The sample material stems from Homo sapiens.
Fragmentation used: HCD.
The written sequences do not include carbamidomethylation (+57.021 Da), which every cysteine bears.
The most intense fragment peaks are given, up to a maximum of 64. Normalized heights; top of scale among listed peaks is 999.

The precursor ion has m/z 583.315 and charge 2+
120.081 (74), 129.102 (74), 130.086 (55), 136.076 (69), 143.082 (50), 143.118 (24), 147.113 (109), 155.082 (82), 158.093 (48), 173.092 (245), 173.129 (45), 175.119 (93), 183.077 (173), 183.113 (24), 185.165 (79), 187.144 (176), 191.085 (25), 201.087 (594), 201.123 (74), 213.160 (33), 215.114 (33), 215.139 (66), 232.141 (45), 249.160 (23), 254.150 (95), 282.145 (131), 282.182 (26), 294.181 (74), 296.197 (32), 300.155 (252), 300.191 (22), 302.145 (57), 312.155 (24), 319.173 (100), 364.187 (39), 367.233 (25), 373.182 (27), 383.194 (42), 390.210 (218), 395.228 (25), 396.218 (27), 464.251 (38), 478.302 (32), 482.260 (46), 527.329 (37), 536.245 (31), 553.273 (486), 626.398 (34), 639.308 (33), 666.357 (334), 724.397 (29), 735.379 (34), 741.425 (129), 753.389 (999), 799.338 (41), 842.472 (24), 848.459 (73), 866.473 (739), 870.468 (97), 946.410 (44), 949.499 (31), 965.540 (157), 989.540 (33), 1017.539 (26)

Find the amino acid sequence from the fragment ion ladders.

The precursor at m/z 583.315 with charge 2+ has a neutral mass of 1164.615 Da.

y-ion series, C-terminus onward, starting at 19.018 (water plus a proton):
y1 175.119: +156.101 = R
y2 232.141: +57.022 = G
y3 319.173: +87.032 = S
y4 390.210: +71.037 = A
y5 553.273: +163.063 = Y
y6 666.357: +113.084 = L/I
y7 753.389: +87.032 = S
y8 866.473: +113.084 = L/I
y9 965.540: +99.067 = V
From the last y ion to the whole peptide (MH+): 200.08 = a gap that may be A + E (this step gives no order)

b series, reading in from the N-terminus, initial value a proton (1.007):
b2 201.087: +200.080 = a gap that may be A + E (this step gives no order)
b3 300.155: +99.068 = V

These singly charged ions give only part of the sequence: <200.080>VLSLYASGR. Mass does not tell L from I, so L stands for either.

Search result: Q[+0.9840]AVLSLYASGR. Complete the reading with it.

Q[+0.9840]A accounts for the 200.080 gap (calc. 200.080).
Whole peptide: calculated 1164.614 Da, measured 1164.615.

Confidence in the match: 99%
Identified fragments:
mz,ion
175.12,y1
232.14,y2
319.17,y3
390.21,y4
553.27,y5
666.36,y6
753.39,y7
866.47,y8
965.54,y9
201.09,b2
300.16,b3
158.09,y1-NH3
215.11,y2-NH3
302.15,y3-NH3
373.18,y4-NH3
536.25,y5-NH3
735.38,y7-H2O
848.46,y8-H2O
183.08,b2-H2O
282.15,b3-H2O
395.23,b4-H2O
482.26,b5-H2O
173.09,a2
173.13,int LS-CO
183.11,int LS-H2O
185.17,int VL-CO
201.12,int LS
213.16,int VL
282.18,int VLS-H2O
300.19,int VLS
364.19,int SLY
136.08,imm. Y